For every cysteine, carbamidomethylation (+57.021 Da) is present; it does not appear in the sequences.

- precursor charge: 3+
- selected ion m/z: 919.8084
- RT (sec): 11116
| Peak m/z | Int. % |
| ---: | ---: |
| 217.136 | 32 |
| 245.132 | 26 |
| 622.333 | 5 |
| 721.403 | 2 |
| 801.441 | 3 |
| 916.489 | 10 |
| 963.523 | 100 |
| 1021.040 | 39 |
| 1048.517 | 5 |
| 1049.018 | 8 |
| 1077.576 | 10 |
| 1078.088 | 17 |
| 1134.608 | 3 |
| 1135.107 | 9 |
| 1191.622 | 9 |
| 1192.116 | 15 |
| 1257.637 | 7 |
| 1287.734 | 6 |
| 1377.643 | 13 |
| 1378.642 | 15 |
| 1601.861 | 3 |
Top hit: MLMNNLDPQVAENPKELVVYGGIGR (90%)
Mods: none
Molecular formula: C120H197N33O37S2
Matched intensity: 75%
Bonds covered: 10 of 24
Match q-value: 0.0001
Organism: Pseudomonas putida
Interpreted peaks:
y6	622.333
y7	721.403
y12	1287.734
y15	1601.861
y15^2+	801.441
y18^2+	963.523
y19^2+	1021.040
y20^2+	1077.576
y21^2+	1134.608
y22^2+	1191.622
b2	245.132
a2	217.136
y22^2+ M+1	1192.116

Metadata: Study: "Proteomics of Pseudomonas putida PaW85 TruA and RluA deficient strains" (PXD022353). In terms of species, the sample is from Pseudomonas putida KT2440. Experimental condition: strain: PaW85 (KT2440 isogenic); material: whole cells; genotype: truA deletion; medium: M9 glucose + casamino acids; time: mid-log phase. The peptides result from digestion with trypsin. Analysis was carried out on LTQ Orbitrap XL.